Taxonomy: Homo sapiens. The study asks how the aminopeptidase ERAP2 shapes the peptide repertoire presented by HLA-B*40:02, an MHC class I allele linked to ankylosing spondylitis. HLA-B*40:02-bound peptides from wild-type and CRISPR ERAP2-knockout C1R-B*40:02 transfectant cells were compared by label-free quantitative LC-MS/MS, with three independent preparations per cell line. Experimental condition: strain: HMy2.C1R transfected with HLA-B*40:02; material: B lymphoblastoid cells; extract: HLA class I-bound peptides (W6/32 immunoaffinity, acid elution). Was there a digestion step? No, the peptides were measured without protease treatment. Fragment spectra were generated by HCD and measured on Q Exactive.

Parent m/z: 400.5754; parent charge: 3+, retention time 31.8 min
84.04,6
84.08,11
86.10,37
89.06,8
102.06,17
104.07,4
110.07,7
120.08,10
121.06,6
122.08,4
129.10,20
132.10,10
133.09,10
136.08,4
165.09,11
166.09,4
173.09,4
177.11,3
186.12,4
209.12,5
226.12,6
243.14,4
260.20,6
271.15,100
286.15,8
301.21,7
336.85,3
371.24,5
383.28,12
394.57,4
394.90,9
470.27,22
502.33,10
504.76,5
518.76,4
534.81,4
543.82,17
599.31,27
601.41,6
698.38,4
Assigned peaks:
  132.10 y1 +L
  260.20 y2 +K
  502.33 y4 +NK
  601.41 y5 +V
  301.21 y5²⁺
  286.15 b2 +RE
  470.27 b4 +IA
  599.31 b5 +E
  698.38 b6 +V
  534.81 b9²⁺ +NKK
  371.24 a3
  394.57 parent-H2O³⁺
  394.90 parent-NH3³⁺
  84.04 imm(E-H2O)
  84.08 imm(K-NH3)
  86.10 imm(L/I)
  102.06 imm(E)
Potential peptides:
* REIAEVNKKL [0.99]
Modifications: none; Elemental formula: C52H94N16O16; Precursor error: +0.8 ppm; Intensity explained: 43%; Backbone bonds with an ion: 6 of 9; Observed mass: 1198.704 Da